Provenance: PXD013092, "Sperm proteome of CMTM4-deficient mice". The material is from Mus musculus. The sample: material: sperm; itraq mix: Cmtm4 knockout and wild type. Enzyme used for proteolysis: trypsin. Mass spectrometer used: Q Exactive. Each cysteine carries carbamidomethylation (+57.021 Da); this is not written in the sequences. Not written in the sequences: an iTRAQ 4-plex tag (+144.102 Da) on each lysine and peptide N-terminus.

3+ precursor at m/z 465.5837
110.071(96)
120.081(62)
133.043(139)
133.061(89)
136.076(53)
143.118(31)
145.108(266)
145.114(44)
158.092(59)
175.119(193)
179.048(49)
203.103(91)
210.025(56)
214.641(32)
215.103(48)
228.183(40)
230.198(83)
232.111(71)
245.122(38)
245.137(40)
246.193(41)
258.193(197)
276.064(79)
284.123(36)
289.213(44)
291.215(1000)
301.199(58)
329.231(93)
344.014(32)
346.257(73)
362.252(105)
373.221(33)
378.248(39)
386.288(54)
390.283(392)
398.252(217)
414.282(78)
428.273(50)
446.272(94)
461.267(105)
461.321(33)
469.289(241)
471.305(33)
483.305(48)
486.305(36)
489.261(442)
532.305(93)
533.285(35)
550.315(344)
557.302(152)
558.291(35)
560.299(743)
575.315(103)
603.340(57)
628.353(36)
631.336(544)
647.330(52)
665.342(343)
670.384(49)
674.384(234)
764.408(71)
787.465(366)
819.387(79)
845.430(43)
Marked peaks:
291.215  y1
390.283  y2
550.315  y3
665.342  y4
764.408  y5
258.193  b1
329.231  b2
489.261  b3
560.299  b4
631.336  b5
845.430  b7
532.305  y3-H2O
533.285  y3-NH3
647.330  y4-H2O
230.198  a1
461.267  a3
603.340  a5
215.103  internal VD
276.064  internal DC
133.043  C(cam) immonium
145.108  intact tag
Match: IACAAVDCVK
Match confidence: 0.99
Molecular formula: C53[13C]6H103N15[15N]2O17S2; Calculated mass: 1393.7301 Da; Intensity explained: 60%; Backbone bonds with an ion: 9 of 9; Protein match: Protein disulfide-isomerase A5 (Pdia5, Q921X9); Protein's organism: Mus musculus; Measured neutral mass: 1393.729 Da